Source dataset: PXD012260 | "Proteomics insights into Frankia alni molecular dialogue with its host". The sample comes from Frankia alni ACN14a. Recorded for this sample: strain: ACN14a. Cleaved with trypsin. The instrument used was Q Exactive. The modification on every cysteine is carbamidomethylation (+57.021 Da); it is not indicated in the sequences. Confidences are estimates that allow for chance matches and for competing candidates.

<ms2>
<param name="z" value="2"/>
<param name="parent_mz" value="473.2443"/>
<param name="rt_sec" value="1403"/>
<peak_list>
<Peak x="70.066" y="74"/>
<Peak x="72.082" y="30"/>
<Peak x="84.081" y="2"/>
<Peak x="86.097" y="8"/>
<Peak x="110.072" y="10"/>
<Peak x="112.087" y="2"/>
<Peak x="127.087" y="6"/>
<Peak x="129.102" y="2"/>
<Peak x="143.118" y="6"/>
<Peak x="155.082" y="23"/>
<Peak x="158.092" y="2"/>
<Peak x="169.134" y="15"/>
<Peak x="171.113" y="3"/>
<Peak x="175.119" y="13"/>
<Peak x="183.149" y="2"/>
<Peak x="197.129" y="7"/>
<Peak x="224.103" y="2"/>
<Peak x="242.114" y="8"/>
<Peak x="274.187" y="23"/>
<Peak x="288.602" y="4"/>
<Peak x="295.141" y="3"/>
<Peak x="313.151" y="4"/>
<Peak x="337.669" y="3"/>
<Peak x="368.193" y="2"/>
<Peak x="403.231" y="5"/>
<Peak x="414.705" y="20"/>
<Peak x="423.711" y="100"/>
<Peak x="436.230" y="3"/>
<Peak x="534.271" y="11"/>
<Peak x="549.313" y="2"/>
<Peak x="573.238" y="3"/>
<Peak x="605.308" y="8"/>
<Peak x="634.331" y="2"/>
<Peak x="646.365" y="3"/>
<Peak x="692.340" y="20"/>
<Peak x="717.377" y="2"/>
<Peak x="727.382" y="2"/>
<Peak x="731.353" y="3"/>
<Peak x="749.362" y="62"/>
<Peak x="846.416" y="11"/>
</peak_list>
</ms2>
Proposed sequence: VPGSAMEVR, firm
Molecular formula: C39H68N12O13S
Explained intensity: 89%
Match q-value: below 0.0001
Taxon: Frankia alni
Order taken from the database: none
Matched peaks: 70.066 = imm(P), 72.082 = imm(V), 112.087 = imm(R-NH3), 127.087 = int PG-CO, 155.082 = int PG, 158.092 = y1-NH3, 169.134 = a2, 175.119 = y1, 197.129 = b2, 224.103 = int PGS-H2O, 242.114 = int PGS, 274.187 = y2, 313.151 = int PGSA, 337.669 = y6-H2O++, 403.231 = y3, 414.705 = y8-H2O++, 423.711 = y8++, 534.271 = y4, 573.238 = int PGSAME, 605.308 = y5, 692.340 = y6, 731.353 = y7-H2O, 749.362 = y7, 846.416 = y8